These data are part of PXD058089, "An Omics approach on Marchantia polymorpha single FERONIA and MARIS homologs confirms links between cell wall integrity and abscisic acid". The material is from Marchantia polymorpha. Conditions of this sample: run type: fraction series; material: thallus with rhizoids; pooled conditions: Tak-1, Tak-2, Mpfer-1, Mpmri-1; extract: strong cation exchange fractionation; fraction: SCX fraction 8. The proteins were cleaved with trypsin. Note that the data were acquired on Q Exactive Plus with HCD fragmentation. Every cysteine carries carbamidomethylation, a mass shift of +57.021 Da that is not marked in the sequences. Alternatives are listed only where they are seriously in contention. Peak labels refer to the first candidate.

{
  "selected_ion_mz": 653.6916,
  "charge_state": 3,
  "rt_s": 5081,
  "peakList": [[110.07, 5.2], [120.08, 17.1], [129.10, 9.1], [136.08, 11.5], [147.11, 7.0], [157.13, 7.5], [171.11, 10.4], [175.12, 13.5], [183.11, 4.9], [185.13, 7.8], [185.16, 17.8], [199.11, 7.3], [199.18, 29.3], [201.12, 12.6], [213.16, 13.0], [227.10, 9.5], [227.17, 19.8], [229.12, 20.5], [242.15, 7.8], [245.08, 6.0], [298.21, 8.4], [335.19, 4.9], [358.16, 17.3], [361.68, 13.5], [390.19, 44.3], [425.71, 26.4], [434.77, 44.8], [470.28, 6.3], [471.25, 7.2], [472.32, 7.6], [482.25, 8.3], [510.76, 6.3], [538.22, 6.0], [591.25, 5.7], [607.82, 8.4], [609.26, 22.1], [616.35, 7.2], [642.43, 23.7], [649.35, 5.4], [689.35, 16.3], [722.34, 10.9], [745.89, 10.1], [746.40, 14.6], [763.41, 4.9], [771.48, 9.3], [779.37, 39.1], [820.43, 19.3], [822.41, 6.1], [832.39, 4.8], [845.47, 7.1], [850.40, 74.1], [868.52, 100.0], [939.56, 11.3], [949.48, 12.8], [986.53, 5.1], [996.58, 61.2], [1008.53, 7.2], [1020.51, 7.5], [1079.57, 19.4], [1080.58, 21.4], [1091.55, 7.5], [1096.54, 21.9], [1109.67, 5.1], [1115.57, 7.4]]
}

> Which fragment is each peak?
175.12 -> y1 +R, 472.32 -> y4 +ALL, 642.43 -> y6 +GI, 771.48 -> y7 +E, 868.52 -> y8 +P, 434.77 -> y8^2, 939.56 -> y9 +A, 470.28 -> y9^2, 996.58 -> y10 +G, 1109.67 -> y11 +I, 538.22 -> b5, 609.26 -> b6 +A, 722.34 -> b7 +L, 361.68 -> b7^2, 779.37 -> b8 +G, 390.19 -> b8^2, 850.40 -> b9 +A, 425.71 -> b9^2, 482.25 -> b10^2 +I, 1020.51 -> b11 +G, 510.76 -> b11^2, 1091.55 -> b12 +A, 591.25 -> b6-H2O, 832.39 -> b9-H2O, 822.41 -> a9, 157.13 -> AL-CO internal, 171.11 -> LG internal, 185.13 -> AL internal, 199.11 -> PE-CO internal, 199.18 -> LL-CO internal, 227.10 -> PE internal, 227.17 -> LL internal, 242.15 -> ALG internal, 298.21 -> IAL internal, 110.07 -> immonium H

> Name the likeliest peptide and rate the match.
- HEAAEALGAIGAPEGIALLR	near certain, 99%

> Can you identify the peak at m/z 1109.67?
What appears at m/z 1109.67 is y11, namely the last 11 residues (IGAPEGIALLR), charge 1+.

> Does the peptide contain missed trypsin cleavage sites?
No missed sites.

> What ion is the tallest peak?
m/z 868.52 is y8: the last 8 residues (PEGIALLR), charge 1+.

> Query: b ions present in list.
b5, b6, b7, b8, b9, b10, b11 and b12.